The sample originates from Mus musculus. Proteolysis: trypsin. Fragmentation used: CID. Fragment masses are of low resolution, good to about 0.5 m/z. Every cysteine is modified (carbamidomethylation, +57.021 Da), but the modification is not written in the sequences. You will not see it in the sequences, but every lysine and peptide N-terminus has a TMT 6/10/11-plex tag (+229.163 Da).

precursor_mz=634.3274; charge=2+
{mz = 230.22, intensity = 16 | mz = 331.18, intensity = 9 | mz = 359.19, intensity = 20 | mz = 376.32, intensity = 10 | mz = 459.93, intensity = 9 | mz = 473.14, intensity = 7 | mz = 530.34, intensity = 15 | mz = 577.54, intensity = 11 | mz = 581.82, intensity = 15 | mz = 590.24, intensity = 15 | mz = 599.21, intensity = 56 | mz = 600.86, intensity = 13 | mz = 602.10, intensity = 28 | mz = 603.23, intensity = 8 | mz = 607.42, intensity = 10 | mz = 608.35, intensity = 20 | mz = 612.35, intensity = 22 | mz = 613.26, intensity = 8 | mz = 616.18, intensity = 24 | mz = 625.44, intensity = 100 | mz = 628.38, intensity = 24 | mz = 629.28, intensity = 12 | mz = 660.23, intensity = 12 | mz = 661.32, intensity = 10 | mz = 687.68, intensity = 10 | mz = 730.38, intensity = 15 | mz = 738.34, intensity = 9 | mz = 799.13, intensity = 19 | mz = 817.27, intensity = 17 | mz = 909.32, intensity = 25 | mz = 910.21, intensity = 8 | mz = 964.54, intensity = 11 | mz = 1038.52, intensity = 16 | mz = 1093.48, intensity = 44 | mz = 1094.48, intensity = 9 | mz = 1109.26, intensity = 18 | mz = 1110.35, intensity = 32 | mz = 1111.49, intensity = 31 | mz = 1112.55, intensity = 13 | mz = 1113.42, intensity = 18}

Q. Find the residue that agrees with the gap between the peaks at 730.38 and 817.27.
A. The gap comes to 86.89. The residue that fits is serine (S), residue mass 87.03.

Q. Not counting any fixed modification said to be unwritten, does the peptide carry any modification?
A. No, nothing to report.

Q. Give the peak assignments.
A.
ion	m/z
y6	738.34
y8	909.32
b1	359.19
b3	530.34
b5	730.38
b6	817.27
b7	964.54
b8	1093.48
b4-NH3	612.35
a1	331.18
parent-H2O 2+	625.44
b4-NH3 13C	613.26
y8 13C	910.21
b8 13C	1094.48

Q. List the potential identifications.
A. EGNVTSFER
P(correct): 99%

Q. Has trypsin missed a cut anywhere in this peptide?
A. No.

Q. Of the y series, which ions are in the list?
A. y6 and y8.

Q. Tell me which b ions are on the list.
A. b1, b3, b5, b6, b7 and b8.